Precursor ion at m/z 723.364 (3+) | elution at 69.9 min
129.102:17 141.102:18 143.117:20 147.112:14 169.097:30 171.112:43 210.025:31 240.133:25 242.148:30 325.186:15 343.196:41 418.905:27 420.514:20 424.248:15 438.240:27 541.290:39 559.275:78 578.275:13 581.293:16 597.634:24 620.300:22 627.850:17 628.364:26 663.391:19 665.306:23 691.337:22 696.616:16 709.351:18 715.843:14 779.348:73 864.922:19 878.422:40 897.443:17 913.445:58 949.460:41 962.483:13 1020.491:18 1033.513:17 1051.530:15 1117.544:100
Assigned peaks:
| m/z | ion |
|---|---|
| 129.102 | y(1)-H2O |
| 141.102 | internal-AP-CO |
| 143.117 | a(2) |
| 147.112 | y(1) |
| 169.097 | internal-AP |
| 171.112 | b(2) |
| 240.133 | internal-APA |
| 242.148 | b(3) |
| 325.186 | b(4)-H2O |
| 343.196 | b(4) |
| 559.275 | y(12) 2+ |
| 578.275 | y(6) |
| 665.306 | y(7) |
| 715.843 | y(16)-NH3 2+ |
| 779.348 | y(8) |
| 864.922 | y(19) 2+ |
| 878.422 | y(9) |
| 913.445 | y(20) 2+ |
| 949.460 | y(10) |
| 962.483 | b(11)-H2O |
| 1020.491 | y(11) |
| 1051.530 | b(12) |
| 1117.544 | y(12) |
Shortlist: {"VAATPPPSTASAPAAVNSSASADK": "very strong"}
Formula: C91H150N26O35
Theoretical neutral mass: 2167.0757 Da
Explained intensity: 67%
Organism: Homo sapiens
Neutral mass: 2167.070 Da

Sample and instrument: Sample from Homo sapiens. Sample conditions: material: cultured cells; method: SILAC triplex (light, medium, heavy), Q Exactive HCD DDA; mixed cell types: embryonic stem cells, embryonic stem cell-derived MSC, bone marrow-derived MSC; extract: nuclear protein fraction; fraction: 10. The experiment used HCD for fragmentation.